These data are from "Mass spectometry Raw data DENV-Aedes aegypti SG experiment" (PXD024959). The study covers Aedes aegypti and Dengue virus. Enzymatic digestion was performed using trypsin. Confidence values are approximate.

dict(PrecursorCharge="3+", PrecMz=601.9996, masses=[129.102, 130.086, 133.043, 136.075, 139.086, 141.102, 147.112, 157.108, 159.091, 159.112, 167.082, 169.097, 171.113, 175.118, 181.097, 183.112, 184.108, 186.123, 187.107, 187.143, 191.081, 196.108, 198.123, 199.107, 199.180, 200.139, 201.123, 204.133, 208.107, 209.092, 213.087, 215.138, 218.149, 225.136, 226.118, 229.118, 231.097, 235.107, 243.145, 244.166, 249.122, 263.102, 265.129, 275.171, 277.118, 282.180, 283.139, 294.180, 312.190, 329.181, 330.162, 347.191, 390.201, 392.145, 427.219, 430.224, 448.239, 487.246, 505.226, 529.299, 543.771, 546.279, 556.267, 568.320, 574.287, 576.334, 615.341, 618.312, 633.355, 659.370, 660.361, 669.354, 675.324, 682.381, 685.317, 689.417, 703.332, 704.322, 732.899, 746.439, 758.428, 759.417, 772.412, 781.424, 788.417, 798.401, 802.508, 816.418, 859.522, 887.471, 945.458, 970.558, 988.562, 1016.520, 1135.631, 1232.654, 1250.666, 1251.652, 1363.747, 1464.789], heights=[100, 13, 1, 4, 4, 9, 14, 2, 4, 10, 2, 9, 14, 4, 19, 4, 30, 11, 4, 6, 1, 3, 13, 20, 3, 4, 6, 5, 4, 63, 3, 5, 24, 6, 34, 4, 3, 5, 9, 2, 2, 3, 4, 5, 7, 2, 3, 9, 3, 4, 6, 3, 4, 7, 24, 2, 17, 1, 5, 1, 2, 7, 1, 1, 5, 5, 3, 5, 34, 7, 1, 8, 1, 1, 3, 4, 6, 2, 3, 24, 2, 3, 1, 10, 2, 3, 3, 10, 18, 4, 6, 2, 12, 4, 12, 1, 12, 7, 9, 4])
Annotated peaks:
129.102: y1-18
130.086: y1-17
147.112: y1
200.139: y2-18
201.123: y2-17
218.149: y2
225.136: b2-18
226.118: b2-17
243.145: b2
294.180: PTL-18 internal
312.190: PTL internal
329.181: y3-18
330.162: y3-17
347.191: y3
390.201: FEL internal
392.145: DFE internal
427.219: PTLD internal
430.224: y4-18
448.239: y4
487.246: K[+57.0215]TEA internal
505.226: LDFE internal
529.299: IK[+57.0215]TE internal
568.320: y9^2
574.287: PTLDF internal
615.341: y5-18
633.355: y5
669.354: b6
682.381: y11^2
703.332: PTLDFE internal
732.899: y12^2
746.439: y6
772.412: y13-18^2
781.424: y13^2
816.418: b7
859.522: y7
945.458: b8
970.558: y8-18
988.562: y8
1135.631: y9
1232.654: y10-18
1250.666: y10
1363.747: y11
1464.789: y12
Assignment: NKPTLDFELIK[+57.0215]TEAK 75%